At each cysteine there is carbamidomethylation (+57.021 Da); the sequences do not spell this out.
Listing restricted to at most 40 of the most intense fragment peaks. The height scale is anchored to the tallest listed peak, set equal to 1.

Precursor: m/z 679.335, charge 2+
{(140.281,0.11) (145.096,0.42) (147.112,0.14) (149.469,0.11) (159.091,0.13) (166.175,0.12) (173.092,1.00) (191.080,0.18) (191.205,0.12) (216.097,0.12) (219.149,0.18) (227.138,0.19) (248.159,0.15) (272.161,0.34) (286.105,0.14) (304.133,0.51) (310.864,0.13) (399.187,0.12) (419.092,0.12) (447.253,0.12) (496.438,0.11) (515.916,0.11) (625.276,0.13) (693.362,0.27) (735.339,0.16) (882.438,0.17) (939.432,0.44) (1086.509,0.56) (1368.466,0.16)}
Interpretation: TAVFGFETQETK [secure]
Mods: none
Chemical formula: C61H92N14O21
Intensity explained: 52%
Bonds covered: 7 of 11
Protein's organism: Bos taurus
Observed mass: 1356.655 Da
Assignments:
a2+ 145.096
y1+ 147.112
b2+ 173.092
y2+ 248.159
b3+ 272.161
y6+ 735.339
y7+ 882.438
y8+ 939.432
y9+ 1086.509

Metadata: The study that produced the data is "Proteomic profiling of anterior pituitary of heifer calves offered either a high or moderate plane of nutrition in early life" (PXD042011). The sample was obtained from Bos taurus. Sample details: material: anterior pituitary; time: 21 weeks of age. Cleavage enzyme: trypsin. Instrument used: Q Exactive HF. Fragmentation used: HCD.